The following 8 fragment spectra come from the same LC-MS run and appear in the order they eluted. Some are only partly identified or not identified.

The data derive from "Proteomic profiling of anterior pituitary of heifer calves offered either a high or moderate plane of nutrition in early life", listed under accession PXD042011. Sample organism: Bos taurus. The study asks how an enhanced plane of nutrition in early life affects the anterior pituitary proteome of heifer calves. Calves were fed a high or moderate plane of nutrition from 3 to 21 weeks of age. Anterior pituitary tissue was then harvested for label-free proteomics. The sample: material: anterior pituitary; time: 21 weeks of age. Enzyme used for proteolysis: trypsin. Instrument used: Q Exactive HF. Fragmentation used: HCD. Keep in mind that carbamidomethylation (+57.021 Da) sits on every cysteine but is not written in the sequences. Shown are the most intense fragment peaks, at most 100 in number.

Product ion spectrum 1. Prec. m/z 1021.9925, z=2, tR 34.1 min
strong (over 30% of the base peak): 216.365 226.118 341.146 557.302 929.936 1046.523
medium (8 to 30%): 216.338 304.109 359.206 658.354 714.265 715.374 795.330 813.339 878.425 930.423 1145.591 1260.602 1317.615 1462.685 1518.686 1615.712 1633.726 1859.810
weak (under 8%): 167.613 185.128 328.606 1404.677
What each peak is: no ion series assigned
Peptide matches: unidentified

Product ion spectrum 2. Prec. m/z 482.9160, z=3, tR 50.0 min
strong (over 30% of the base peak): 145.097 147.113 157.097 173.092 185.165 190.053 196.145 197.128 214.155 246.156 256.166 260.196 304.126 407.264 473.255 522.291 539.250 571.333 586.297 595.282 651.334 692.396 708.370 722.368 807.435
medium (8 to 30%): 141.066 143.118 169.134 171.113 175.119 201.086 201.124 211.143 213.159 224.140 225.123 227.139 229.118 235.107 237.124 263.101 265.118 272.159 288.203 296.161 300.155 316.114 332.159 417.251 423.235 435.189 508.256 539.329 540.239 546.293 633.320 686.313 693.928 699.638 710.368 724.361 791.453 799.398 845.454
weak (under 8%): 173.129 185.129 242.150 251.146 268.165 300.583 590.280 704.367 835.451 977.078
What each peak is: no ion series assigned
Peptide matches: no reliable match
Seems to contain ions of: QLAEDFLK/2 at m/z 482.26, with 147.113: y1; 242.150: b2; 260.196: y2; 407.264: y3; 522.291: y4; 651.334: y5; 722.368: y6; 835.451: y7

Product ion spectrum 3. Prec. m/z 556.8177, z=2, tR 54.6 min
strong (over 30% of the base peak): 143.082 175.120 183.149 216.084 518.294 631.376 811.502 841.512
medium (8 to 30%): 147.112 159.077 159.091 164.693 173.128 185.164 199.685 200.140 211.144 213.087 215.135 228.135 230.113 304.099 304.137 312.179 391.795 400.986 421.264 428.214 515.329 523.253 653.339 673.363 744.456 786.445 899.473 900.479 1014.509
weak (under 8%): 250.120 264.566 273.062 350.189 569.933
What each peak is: 175.120: y1; 518.294: y4; 631.376: y5; 744.456: y6; 841.512: y7; 421.264: y7^2+; 143.082: b2
Peptide matches:
* AAEPLLTLER | 0.90
Bonds covered: 6 of 9

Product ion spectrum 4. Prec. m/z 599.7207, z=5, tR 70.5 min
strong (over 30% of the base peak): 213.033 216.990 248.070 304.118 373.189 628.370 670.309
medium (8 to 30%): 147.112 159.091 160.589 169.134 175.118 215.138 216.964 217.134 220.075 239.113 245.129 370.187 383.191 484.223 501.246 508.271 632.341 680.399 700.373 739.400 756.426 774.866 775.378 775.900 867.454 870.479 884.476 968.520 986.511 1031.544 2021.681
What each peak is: no ion series assigned
Peptide matches: unidentified

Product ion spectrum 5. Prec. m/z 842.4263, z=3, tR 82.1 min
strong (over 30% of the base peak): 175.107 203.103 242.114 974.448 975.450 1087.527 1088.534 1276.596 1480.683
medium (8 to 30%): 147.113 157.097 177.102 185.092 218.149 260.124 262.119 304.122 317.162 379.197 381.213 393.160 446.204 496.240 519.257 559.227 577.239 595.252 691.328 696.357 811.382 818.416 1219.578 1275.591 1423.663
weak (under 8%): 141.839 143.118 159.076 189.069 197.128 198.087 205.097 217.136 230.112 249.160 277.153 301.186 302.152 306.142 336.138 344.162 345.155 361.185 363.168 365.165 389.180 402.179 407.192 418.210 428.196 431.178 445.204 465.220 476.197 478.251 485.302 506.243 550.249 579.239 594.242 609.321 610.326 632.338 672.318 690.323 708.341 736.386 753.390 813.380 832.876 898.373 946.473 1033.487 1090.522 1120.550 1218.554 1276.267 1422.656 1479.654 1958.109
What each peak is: no ion series assigned
Peptide matches: unknown
Seems to contain ions of: TTGFGMIYDSLDYAK/2 at m/z 841.39, with 147.113: y1; 203.103: b2; 218.149: y2; 260.124: b3; 381.213: y3; 407.192: b4; 496.240: y4; 595.252: b6; 609.321: y5; 696.357: y6; 708.341: b7; 811.382: y7; 974.448: y8; 1087.527: y9; 1275.591: y11; 1422.656: y12

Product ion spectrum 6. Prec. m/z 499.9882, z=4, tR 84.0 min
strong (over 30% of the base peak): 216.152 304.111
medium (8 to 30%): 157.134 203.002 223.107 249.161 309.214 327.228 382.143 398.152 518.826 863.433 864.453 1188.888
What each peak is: 863.433: y7; 382.143: b3
Peptide matches:
* MSYLELMEHPFFTSHK | 0.60
* other | 0.40

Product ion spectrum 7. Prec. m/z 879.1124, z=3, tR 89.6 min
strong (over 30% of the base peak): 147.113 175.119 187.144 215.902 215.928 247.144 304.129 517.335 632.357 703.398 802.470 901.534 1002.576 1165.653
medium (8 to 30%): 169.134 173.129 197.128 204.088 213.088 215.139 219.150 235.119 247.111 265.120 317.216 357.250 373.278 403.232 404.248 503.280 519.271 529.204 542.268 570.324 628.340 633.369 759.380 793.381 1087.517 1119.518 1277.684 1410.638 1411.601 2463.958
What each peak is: no ion series assigned
Peptide matches: none found
Seems to contain ions of: TILHYMGTSTFSEYTVVADISVAK/3 at m/z 878.44, with 147.113: y1; 215.139: b2; 317.216: y3; 404.248: y4; 517.335: y5; 632.357: y6; 703.398: y7; 802.470: y8; 901.534: y9; 1165.653: y11

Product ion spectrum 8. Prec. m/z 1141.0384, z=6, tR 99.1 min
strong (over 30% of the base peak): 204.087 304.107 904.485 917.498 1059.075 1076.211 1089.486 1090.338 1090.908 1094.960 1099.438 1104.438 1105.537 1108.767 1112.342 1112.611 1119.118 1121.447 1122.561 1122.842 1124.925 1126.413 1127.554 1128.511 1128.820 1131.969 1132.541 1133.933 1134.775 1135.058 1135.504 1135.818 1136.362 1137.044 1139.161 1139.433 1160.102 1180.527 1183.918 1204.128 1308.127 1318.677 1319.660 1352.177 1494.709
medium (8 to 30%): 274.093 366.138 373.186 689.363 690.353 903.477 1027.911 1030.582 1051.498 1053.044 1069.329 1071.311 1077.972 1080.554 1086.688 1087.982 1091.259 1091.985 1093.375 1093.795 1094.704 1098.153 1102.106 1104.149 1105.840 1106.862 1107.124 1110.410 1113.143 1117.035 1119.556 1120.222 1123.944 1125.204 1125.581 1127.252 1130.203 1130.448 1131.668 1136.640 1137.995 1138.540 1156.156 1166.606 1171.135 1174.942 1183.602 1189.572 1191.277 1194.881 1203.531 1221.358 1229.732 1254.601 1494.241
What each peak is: no ion series assigned
Peptide matches: no confident match